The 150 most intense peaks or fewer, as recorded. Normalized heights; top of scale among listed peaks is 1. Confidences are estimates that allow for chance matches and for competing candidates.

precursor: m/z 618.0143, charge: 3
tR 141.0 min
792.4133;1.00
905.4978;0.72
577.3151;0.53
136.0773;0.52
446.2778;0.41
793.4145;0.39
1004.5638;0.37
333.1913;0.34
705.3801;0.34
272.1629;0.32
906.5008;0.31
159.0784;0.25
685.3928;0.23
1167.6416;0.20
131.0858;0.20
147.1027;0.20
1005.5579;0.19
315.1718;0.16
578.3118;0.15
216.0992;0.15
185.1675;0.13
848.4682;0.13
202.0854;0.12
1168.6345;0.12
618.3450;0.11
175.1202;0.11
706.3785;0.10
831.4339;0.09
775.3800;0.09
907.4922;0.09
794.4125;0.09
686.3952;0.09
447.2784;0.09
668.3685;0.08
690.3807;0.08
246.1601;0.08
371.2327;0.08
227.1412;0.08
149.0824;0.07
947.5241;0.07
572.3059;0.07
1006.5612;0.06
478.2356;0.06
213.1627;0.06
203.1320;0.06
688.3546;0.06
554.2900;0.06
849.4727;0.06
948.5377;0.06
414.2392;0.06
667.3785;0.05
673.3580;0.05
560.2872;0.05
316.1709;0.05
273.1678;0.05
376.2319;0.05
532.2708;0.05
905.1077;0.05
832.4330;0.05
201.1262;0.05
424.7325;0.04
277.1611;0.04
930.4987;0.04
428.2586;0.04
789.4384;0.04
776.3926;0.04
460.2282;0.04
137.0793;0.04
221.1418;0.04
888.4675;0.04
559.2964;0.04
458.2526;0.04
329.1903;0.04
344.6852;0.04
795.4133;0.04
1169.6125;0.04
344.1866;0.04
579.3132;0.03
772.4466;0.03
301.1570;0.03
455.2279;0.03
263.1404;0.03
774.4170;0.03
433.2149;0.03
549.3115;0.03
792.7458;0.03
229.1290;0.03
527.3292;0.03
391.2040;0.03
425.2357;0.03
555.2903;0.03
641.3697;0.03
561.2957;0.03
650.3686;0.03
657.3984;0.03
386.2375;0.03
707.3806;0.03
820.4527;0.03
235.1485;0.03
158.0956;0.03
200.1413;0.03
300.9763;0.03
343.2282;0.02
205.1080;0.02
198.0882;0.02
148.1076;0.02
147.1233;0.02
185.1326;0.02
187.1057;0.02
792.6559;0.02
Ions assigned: 175.12 [y1], 246.16 [y2], 333.19 [y3], 446.28 [y4], 577.32 [y5], 705.38 [y6], 792.41 [y7], 905.50 [y8], 1004.56 [y9], 1167.64 [y10], 159.08 [b2], 272.16 [b3], 371.23 [b4], 572.31 [b6], 685.39 [b7], 848.47 [b8], 947.52 [b9], 158.10 [y1-NH3], 229.13 [y2-NH3], 316.17 [y3-NH3], 428.26 [y4-H2O], 560.29 [y5-NH3], 688.35 [y6-NH3], 344.19 [y6-H2O++], 344.69 [y6-NH3++], 775.38 [y7-NH3], 888.47 [y8-NH3], 554.29 [b6-H2O], 667.38 [b7-H2O], 668.37 [b7-NH3], 831.43 [b8-NH3], 930.50 [b9-NH3], 657.40 [a7], 185.17 [int. LV-CO], 198.09 [int. SQ-H2O], 201.13 [int. IS], 202.09 [int. SN], 213.16 [int. LV], 216.10 [int. SQ], 235.15 [int. YV-CO], 263.14 [int. YV], 315.17 [int. SNL], 391.20 [int. NLY], 414.24 [int. LVSN], 460.23 [int. ISQM], 478.24 [int. SNLY], 136.08 [Imm-Y], 137.08 [Imm-Y iso1], 273.17 [b3 iso1], 447.28 [y4 iso1], 555.29 [b6-H2O iso1], 561.30 [y5-NH3 iso1], 686.40 [b7 iso1], 706.38 [y6 iso1], 707.38 [y6 iso2], 793.41 [y7 iso1], 794.41 [y7 iso2], 795.41 [y7 iso3], 832.43 [b8-NH3 iso1], 849.47 [b8 iso1], 906.50 [y8 iso1]
Call: SALVSNLYVISQMLSAR 0.99
PTMs: none
Precursor mass error: +15.5 ppm
Explained intensity: 77%
Source protein: Protein transport protein Sec61 subunit alpha isoform 1 (SEC61A1, P61619)
Residues: 295-311
Observed mass: 1851.021 Da
Termini: one end was not made by the enzyme
Order not fixed by the main ion series: S1-A2, S5-N6

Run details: The sample was prepared from Homo sapiens. Digested with trypsin. Instrument: Q Exactive (fragmentation by HCD).